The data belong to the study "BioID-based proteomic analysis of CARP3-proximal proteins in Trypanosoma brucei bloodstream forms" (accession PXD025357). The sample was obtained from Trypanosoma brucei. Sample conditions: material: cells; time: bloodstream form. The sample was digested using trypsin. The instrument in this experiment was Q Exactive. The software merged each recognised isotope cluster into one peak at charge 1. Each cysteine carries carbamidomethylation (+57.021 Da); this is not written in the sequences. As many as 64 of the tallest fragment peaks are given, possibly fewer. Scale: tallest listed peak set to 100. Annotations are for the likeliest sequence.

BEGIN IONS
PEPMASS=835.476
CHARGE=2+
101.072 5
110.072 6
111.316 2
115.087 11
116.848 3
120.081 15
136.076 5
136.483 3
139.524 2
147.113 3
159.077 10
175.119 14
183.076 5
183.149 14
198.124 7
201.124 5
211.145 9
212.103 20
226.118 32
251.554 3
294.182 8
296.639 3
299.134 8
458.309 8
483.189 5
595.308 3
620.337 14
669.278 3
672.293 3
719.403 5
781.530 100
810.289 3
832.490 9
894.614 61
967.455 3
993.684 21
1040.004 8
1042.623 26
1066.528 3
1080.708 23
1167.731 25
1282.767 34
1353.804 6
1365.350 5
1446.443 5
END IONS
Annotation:
* 175.119 = y1
* 458.309 = y4
* 781.530 = y7
* 894.614 = y8
* 993.684 = y9
* 1080.708 = y10
* 1167.731 = y11
* 1282.767 = y12
* 1353.804 = y13
* 159.077 = b2
* 212.103 = b3-18
* 299.134 = b4-18
* 183.149 = int. LP-28
* 211.145 = int. LP
Peptide call: ASASADSSVLPLLGLIR
Posterior probability: 99%
Mods: none
Elemental formula: C73H128N20O24
Theoretical neutral mass: 1668.9410 Da
Share of listed intensity explained: 62%
Bond coverage: 10 of 16
Source protein: Uncharacterized protein (Tb09.160.5670, Q38EI1)
Protein positions: 352-368
Protein's organism: Trypanosoma brucei
Neutral mass: 1668.937 Da
Order taken from the database: A1-S2, A3-S4, P11-L13, G14-I16